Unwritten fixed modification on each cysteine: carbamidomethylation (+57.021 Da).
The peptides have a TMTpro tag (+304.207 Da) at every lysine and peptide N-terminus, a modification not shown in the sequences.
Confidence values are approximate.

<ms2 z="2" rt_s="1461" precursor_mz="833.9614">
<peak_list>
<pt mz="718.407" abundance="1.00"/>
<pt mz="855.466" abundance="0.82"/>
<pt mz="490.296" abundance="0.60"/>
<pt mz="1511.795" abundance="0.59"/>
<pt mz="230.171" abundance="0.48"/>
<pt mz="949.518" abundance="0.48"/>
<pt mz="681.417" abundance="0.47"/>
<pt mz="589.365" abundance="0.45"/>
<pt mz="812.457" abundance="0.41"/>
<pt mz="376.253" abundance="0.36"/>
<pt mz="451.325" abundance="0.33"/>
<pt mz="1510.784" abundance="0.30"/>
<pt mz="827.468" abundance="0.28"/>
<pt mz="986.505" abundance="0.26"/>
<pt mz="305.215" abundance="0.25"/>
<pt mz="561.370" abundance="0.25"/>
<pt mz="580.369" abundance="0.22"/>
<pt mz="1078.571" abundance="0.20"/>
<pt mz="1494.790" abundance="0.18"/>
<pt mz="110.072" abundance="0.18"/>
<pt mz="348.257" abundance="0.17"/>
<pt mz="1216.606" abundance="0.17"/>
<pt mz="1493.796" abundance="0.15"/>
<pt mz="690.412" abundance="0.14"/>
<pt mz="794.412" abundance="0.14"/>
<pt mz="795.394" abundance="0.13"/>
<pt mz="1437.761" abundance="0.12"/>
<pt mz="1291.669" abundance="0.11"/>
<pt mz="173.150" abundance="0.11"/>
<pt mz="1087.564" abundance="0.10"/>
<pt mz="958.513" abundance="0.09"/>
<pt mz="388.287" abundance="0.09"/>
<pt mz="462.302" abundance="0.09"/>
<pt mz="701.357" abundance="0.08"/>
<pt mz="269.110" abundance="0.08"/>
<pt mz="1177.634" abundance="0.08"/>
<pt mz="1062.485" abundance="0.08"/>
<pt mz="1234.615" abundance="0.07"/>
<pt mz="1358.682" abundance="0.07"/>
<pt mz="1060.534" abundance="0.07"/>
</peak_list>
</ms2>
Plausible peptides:
  ANVEHMTEK | very strong, 99%
Modified residues: only the fixed ones
Formula: C59[13C]14H121N15[15N]4O22S
Calculated mass: 1665.9005 Da
Share of listed intensity explained: 72%
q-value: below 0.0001
Source protein: ATP-dependent 6-phosphofructokinase, liver type (Pfkl, P12382)
Residues: 606-614
Protein's organism: Mus musculus
Stretches of unproven order: none
Fragment assignments: immonium H = 110.072, internal-HM = 269.110, cleaved tag = 305.215, a1 = 348.257, b1 = 376.253, y1 = 451.325, a2 = 462.302, b2 = 490.296, a3 = 561.370, y2 = 580.369, b3 = 589.365, y3 = 681.417, a4 = 690.412, b4 = 718.407, y4 = 812.457, b5 = 855.466, y5 = 949.518, a6 = 958.513, b6 = 986.505, y6-H2O = 1060.534, y6 = 1078.571, b7 = 1087.564, y7 = 1177.634, b8 = 1216.606, y8 = 1291.669

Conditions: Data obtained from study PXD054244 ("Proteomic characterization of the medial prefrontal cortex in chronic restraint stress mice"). The biological material was derived from Mus musculus. The sample: material: medial prefrontal cortex. Proteins were digested with trypsin. The mass spectrometer was Orbitrap Fusion Lumos.